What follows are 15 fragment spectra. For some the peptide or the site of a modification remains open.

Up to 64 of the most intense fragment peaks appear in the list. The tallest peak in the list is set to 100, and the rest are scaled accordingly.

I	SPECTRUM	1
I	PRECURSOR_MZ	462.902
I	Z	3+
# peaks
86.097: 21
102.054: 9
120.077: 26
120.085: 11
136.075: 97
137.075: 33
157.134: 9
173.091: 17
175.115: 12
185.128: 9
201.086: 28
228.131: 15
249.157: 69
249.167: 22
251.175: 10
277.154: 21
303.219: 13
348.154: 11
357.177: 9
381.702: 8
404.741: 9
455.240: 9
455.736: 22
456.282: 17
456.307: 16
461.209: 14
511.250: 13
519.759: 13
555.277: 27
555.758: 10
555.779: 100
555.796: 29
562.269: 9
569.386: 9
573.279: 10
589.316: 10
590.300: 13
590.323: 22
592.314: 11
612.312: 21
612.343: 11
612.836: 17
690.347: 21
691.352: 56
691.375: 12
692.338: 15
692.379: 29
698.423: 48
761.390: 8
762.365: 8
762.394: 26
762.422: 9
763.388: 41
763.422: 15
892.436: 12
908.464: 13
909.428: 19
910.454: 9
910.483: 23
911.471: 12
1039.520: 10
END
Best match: unidentified

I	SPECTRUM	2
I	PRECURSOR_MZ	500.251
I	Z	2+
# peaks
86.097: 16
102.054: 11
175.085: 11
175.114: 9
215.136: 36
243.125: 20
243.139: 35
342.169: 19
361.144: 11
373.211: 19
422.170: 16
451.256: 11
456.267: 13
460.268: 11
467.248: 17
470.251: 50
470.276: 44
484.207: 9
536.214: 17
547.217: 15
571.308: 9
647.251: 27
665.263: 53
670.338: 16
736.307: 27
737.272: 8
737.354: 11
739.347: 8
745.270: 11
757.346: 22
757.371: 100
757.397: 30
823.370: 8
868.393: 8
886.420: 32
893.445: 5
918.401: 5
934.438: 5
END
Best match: LESAEPPEK
ID confidence: tentative, 60%
Peak identities: Imm-L/I (86.097), Imm-E (102.054), a2 (215.136), b2 (243.139), y3 (373.211), y6 (670.338), y7 (757.371), y8-H2O (868.393), y8 (886.420)

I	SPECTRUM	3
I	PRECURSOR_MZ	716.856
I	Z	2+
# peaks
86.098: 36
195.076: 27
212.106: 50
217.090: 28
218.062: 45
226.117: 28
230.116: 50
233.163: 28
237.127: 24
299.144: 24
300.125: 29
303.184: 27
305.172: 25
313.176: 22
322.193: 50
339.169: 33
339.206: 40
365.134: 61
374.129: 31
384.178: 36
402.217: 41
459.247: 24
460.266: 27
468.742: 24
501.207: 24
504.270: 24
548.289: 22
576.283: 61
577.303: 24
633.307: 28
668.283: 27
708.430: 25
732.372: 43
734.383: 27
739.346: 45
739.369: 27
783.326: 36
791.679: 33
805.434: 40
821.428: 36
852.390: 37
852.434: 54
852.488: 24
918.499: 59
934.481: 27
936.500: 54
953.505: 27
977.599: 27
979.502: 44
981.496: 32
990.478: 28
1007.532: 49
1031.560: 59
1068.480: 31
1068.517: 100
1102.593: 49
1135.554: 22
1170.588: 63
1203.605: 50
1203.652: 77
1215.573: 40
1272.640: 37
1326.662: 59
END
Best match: unidentified

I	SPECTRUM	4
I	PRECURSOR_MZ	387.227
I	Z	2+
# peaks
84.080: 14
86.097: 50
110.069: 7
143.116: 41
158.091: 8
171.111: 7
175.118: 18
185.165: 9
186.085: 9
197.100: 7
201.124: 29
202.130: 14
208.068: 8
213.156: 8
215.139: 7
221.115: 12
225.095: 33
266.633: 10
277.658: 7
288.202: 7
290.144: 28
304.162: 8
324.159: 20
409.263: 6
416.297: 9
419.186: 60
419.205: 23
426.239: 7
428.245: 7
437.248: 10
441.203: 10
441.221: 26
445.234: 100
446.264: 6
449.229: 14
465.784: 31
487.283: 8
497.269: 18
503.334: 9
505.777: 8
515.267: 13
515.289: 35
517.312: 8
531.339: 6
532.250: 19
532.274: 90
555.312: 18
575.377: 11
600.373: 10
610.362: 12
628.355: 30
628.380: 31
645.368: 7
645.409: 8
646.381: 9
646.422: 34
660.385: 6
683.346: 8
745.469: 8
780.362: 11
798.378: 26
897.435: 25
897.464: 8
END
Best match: unassigned

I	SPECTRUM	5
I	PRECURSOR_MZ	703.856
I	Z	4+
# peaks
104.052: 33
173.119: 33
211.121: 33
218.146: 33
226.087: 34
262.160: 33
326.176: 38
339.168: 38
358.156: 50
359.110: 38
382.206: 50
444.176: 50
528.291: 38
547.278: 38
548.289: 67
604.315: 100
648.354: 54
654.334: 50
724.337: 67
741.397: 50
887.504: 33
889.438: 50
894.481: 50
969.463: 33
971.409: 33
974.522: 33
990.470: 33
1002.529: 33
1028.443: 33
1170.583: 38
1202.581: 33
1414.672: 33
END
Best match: not identified

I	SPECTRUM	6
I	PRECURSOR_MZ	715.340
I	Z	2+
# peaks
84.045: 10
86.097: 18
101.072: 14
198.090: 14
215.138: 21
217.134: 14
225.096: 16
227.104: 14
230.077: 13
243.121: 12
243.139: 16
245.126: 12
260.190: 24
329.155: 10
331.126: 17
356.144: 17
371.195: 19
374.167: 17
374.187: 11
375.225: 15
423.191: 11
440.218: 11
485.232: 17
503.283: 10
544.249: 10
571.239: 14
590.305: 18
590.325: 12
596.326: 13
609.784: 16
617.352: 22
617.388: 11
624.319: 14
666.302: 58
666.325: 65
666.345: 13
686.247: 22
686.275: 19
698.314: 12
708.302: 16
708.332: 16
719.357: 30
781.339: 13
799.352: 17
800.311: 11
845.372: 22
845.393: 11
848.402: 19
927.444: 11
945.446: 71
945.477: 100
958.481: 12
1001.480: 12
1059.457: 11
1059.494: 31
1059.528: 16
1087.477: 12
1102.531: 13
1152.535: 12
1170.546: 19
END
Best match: LEQNPEESQDIK
ID confidence: confident, 99%
Backbone bonds with an ion: 7 of 11
Peak identities: Imm-E-H2O (84.045), Imm-L/I (86.097), Imm-Q (101.072), a2 (215.138), int. SQD (331.126), int. PEE (356.144), b3 (371.195), y3 (375.225), b4 (485.232), y4 (503.283), int. PEESQ (571.239), y5 (590.305), y6 (719.357), y7 (848.402), y8-H2O (927.444), y8 (945.446), y9 (1059.494), y10-NH3 (1170.546)

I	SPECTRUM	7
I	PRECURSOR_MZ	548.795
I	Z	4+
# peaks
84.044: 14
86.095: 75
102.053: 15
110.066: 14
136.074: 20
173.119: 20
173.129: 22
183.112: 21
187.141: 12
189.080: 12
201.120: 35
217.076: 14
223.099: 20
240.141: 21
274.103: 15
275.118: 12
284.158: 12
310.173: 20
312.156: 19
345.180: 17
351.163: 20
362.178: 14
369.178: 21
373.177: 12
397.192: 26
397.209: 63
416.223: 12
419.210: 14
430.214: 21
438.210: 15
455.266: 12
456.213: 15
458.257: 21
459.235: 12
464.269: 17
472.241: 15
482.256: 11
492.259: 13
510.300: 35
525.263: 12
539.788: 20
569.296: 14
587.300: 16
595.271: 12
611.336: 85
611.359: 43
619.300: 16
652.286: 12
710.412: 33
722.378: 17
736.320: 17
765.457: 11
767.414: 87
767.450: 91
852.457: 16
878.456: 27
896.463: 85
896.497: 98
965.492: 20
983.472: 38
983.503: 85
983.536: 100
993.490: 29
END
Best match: not identified

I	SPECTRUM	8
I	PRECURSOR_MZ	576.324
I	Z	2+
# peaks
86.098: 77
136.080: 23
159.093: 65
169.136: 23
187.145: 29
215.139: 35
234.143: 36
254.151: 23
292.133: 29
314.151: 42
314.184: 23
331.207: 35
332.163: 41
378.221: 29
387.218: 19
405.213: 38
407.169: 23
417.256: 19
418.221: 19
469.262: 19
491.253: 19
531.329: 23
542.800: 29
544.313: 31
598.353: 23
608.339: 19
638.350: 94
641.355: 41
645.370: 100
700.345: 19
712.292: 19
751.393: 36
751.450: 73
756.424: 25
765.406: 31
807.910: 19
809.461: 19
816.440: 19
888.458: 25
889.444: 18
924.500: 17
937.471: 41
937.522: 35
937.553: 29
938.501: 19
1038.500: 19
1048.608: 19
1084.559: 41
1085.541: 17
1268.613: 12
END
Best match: no confident match

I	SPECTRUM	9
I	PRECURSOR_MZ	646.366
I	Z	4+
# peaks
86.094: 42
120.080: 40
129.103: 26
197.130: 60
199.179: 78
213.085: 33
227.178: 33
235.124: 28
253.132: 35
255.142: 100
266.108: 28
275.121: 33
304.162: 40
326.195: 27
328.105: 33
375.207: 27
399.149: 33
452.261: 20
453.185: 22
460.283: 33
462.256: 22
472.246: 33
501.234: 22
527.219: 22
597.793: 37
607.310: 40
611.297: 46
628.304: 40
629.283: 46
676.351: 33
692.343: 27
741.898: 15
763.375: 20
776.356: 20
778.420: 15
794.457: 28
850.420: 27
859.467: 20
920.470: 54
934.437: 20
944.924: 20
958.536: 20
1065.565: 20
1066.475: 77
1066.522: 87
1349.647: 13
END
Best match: unknown

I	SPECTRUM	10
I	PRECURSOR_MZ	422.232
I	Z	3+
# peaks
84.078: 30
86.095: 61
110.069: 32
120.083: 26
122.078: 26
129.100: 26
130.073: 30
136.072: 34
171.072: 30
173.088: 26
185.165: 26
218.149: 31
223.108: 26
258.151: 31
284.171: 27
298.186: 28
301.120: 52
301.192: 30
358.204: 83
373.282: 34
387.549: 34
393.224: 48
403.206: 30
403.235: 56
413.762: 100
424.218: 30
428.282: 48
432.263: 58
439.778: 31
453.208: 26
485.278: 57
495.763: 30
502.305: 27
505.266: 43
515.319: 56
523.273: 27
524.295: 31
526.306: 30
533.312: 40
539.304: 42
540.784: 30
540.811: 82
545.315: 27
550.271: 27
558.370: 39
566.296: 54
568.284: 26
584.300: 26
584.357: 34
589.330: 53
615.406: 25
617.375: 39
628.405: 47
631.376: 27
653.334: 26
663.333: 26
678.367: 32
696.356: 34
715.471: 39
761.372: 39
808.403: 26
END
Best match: SPSDLHISPLAK
ID confidence: fairly confident, 90%
Backbone bonds with an ion: 7 of 11
Peak identities: Imm-L/I (86.095), Imm-H (110.069), y2 (218.149), y11+++ (393.224), y4 (428.282), y8++ (439.778), y5 (515.319), y10++ (540.811), y11++ (589.330), y6 (628.405)

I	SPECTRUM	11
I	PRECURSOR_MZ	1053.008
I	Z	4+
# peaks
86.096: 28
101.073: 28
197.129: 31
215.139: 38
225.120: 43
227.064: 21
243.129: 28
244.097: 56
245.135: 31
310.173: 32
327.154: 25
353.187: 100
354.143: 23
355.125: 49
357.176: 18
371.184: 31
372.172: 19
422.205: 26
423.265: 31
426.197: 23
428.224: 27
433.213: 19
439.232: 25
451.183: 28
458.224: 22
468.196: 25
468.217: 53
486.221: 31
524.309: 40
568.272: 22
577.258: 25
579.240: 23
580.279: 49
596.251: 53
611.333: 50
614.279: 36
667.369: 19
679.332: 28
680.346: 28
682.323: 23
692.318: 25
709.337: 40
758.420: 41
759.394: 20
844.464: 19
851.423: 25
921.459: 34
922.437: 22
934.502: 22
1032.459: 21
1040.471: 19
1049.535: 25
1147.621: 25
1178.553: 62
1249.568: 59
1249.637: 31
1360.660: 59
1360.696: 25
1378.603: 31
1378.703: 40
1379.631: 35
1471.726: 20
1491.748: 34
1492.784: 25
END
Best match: none found

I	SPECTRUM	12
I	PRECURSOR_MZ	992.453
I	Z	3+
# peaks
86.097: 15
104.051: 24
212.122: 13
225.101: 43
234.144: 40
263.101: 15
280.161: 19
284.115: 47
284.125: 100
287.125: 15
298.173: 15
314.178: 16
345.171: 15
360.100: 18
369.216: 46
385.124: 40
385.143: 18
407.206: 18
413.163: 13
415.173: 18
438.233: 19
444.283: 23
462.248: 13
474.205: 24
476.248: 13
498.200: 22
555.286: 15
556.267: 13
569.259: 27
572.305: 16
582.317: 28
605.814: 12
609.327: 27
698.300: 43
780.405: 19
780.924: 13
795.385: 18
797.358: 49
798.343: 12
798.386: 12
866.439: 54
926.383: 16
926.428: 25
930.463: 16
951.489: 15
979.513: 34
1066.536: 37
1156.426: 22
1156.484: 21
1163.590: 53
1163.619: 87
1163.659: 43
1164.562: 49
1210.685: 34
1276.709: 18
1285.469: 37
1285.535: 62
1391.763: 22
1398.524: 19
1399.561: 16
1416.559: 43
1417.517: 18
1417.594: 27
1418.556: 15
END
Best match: unknown

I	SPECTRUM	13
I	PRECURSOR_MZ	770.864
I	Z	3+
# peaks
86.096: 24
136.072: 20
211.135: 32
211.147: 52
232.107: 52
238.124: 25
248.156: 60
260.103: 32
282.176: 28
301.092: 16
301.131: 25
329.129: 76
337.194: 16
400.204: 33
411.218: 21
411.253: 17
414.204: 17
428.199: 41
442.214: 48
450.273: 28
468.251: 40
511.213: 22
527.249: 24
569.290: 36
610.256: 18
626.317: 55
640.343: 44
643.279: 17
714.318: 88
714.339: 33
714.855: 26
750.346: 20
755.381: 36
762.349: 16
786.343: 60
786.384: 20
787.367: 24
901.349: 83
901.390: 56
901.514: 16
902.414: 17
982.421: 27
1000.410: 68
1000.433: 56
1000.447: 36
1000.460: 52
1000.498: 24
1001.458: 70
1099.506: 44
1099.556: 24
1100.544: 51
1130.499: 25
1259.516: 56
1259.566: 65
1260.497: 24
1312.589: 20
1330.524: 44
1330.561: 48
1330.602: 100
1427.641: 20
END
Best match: unidentified

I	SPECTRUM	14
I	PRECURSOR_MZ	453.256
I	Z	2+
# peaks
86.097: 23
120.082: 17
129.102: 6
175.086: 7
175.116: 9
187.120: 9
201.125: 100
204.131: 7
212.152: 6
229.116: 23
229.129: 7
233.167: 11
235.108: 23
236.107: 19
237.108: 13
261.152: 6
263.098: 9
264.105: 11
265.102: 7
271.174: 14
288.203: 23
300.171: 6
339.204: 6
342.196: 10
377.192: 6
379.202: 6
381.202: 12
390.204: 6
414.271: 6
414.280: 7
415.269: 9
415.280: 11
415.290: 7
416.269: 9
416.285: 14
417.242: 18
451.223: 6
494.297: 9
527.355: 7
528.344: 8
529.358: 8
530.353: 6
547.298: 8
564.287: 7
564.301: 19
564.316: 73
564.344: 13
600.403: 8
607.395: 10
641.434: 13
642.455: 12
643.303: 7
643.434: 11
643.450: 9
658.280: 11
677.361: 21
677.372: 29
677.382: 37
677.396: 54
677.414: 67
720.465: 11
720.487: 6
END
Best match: DIIFELR
ID confidence: doubtful, 35%
Alternatives: DLLFEIR, doubtful, 35%
Mass alone cannot separate the I and L versions.
Peak identities (top candidate): Imm-L/I (86.097), Imm-F (120.082), y1 (175.116), a2 (201.125), b2 (229.116), y2-NH3 (271.174), y2 (288.203), y5++ (339.204), b3 (342.196), y3 (417.242), y4-NH3 (547.298), y4 (564.316), y5 (677.396)

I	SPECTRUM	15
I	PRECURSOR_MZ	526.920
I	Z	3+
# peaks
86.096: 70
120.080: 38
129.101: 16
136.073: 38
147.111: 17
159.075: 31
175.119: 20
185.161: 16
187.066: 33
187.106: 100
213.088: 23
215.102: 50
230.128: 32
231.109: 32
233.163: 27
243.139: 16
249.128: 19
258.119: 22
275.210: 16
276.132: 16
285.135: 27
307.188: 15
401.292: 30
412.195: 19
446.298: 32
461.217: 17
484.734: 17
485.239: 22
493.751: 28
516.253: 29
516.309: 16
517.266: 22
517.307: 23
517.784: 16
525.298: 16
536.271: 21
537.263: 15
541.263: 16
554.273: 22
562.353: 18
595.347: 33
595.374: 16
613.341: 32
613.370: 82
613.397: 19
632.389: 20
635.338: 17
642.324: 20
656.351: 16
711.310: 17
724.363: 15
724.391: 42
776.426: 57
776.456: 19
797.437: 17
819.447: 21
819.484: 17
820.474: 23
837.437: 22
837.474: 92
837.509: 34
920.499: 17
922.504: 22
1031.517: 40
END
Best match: unknown

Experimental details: Source organism: Homo sapiens. Shotgun proteome profiling of a human induced pluripotent stem cell line using a long monolithic silica C18 column without prefractionation. Replicate injections were measured to build a protein database; no experimental comparison is designed. Protein cleavage by trypsin. Data were collected on TripleTOF 5600.